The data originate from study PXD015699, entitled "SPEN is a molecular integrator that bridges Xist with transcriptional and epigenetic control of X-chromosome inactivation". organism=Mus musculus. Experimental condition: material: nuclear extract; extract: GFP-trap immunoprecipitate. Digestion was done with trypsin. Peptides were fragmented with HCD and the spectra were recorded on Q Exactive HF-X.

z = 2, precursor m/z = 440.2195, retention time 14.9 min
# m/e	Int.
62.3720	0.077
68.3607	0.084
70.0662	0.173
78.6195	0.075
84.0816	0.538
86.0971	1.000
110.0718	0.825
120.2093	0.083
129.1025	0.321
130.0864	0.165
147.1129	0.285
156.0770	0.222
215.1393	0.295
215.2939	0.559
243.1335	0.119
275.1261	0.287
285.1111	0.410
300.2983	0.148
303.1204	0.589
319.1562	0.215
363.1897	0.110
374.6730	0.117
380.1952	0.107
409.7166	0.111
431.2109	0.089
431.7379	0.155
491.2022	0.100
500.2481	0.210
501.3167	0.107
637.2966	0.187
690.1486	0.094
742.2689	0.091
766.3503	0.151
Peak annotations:
immonium K-NH3 84.08
immonium L/I 86.10
immonium H 110.07
y1-H2O 129.10
y1-NH3 130.09
y1 147.11
a2 215.14
b2 243.13
int(HH) 275.13
y5(2+) 319.16
y3 363.19
y6-H2O(2+) 374.67
b3 380.20
precursor-H2O(2+) 431.21
int(HHTD) 491.20
y4 500.25
y5 637.30
y6 766.35
Peptide: IEHHTDK
Confidence in the match: very high
Modifications: none
Formula: C37H58N12O13
Calculated monoisotopic mass: 878.4246 Da
Explained intensity: 63%
Bonds covered: 5 of 6
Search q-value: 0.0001
Measured neutral mass: 878.424 Da